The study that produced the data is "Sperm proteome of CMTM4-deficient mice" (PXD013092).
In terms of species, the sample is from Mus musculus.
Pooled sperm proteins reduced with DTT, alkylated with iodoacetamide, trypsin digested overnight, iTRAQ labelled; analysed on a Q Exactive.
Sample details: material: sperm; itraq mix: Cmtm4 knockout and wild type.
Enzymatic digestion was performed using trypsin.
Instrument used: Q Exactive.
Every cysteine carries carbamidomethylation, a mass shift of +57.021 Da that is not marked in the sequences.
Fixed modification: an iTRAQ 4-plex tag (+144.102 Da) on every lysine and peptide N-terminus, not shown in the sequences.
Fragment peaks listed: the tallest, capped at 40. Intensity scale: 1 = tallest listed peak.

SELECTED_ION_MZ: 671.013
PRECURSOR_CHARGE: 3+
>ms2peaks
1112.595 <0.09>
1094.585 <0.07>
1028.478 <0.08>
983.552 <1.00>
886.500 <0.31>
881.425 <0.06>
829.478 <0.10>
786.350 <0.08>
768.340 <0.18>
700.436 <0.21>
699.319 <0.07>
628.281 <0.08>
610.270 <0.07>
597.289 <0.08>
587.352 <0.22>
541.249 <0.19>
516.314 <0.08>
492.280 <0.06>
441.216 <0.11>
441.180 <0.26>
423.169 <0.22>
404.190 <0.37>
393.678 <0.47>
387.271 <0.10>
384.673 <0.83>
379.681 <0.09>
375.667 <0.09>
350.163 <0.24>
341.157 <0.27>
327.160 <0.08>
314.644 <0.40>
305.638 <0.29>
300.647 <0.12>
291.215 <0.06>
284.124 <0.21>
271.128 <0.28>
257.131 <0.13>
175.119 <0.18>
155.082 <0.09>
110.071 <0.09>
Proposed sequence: GSDHSASLEPGELAELVR
Probability: 0.99
Monoisotopic mass: 2010.0140 Da
Backbone bonds with an ion: 14 of 17
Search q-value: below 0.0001
Observed mass: 2010.017 Da
Ions assigned: H immonium = 110.071, PG internal = 155.082, y1 = 175.119, b4 2+ = 271.128, EPG internal = 284.124, b5-H2O 2+ = 305.638, b5 2+ = 314.644, b6-H2O 2+ = 341.157, b6 2+ = 350.163, b7-H2O 2+ = 384.673, y3 = 387.271, b7 2+ = 393.678, b3 = 404.190, b8-H2O 2+ = 441.216, y9 2+ = 492.280, y4 = 516.314, b4 = 541.249, y5 = 587.352, PGELAE internal = 597.289, b5-H2O = 610.270, b5 = 628.281, b6 = 699.319, y6 = 700.436, b7-H2O = 768.340, b7 = 786.350, y7 = 829.478, b8-H2O = 881.425, y8 = 886.500, y9 = 983.552, b9 = 1028.478, y10-H2O = 1094.585, y10 = 1112.595